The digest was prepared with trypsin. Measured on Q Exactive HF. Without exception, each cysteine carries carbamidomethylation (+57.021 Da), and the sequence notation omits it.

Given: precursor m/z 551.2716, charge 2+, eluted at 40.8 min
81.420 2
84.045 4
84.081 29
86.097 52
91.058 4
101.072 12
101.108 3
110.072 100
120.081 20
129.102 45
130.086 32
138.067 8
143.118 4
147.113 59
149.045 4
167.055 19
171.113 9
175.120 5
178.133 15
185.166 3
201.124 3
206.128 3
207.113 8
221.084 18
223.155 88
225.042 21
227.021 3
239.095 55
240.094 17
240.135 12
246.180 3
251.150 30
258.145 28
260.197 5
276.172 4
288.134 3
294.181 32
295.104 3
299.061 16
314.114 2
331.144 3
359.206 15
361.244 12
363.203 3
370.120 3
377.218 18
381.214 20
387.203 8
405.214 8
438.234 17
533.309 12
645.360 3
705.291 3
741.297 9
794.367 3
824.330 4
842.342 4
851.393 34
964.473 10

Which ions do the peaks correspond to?
147.113: y1
260.197: y2
361.244: y3
794.367: y7
851.393: y8
964.473: y9
251.150: b2
741.297: b7
842.342: b8
129.102: y1-H2O
130.086: y1-NH3
824.330: b8-H2O
223.155: a2
143.118: internal IG-CO
171.113: internal IG
84.081: immonium K-NH3
86.097: immonium L/I
101.108: immonium K
110.072: immonium H

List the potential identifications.
HIGGCTDTLK, probability 99%